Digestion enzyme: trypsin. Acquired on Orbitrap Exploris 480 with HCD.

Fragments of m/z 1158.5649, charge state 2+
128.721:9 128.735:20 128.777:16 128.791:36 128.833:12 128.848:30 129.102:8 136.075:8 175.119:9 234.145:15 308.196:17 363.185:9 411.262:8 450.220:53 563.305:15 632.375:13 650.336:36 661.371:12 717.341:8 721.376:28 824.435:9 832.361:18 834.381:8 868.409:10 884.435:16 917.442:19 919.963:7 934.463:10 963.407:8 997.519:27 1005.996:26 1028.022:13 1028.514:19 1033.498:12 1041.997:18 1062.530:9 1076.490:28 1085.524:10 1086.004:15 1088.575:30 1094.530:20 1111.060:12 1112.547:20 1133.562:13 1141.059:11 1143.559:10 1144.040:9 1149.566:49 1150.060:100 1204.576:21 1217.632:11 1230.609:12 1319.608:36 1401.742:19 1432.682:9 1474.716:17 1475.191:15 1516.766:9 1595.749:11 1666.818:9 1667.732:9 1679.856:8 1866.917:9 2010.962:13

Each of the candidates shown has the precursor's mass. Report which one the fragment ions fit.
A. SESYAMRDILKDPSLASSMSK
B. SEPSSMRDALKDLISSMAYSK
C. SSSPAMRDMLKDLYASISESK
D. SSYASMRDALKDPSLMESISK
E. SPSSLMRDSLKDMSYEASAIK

Choose C, SSSPAMRDMLKDLYASISESK. Matching the b and y ions to the spectrum gives 4 for A, 3 for B, 22 for C, 4 for D and 1 for E.

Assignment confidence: very strong, 99%
Assignments:
ion	m/z
y1-H2O	129.102
immonium Y	136.075
y2	234.145
y3	363.185
y4	450.220
y5	563.305
y6	650.336
b7	717.341
y7	721.376
b8	832.361
b16-H2O++	868.409
y8	884.435
b9	963.407
y9	997.519
y18++	1028.022
b19-NH3++	1033.498
b19++	1041.997
y19-H2O++	1062.530
b10	1076.490
b20++	1085.524
y10-H2O	1094.530
y10	1112.547
parent-H2O++	1149.566
parent-NH3++	1150.060
b11	1204.576
b12	1319.608
b13	1432.682
b14	1595.749
b15	1666.818
b17	1866.917